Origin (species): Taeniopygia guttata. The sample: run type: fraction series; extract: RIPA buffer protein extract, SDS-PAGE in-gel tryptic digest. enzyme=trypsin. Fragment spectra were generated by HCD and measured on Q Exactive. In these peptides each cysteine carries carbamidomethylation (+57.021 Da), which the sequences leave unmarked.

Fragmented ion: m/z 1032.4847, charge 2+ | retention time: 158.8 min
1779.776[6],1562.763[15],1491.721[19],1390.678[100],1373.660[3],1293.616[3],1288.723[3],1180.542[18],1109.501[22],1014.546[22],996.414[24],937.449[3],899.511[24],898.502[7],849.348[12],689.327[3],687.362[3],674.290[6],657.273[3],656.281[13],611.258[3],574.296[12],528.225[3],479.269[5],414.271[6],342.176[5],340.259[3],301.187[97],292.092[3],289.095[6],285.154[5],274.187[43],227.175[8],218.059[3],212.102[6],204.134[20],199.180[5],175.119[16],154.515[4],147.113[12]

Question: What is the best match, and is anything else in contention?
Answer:
* VGQGCATPLALFCDQGDVR: very strong

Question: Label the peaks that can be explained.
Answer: [(1390.678, "y12"), (274.187, "y2"), (996.414, "y8"), (1109.501, "y9"), (1491.721, "y13"), (1180.542, "y10"), (175.119, "y1"), (1562.763, "y14"), (656.281, "b7-18"), (574.296, "y5"), (849.348, "y7"), (289.095, "internal GCA"), (674.290, "b7"), (342.176, "b4"), (285.154, "b3"), (218.059, "internal GC"), (689.327, "y6"), (937.449, "b10-18"), (1373.660, "y12-17"), (657.273, "b7-17"), (1293.616, "y11")]

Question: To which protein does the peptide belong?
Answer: PrdX deacylase domain-containing protein 1 (LOC100230549, H0Z9L0), residues 100 to 118.

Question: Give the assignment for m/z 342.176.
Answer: Ion: b4. m/z: 342.176. Corresponds to the first 4 residues (VGQG), charge 1+.

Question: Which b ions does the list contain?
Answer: b3, b4 and b7.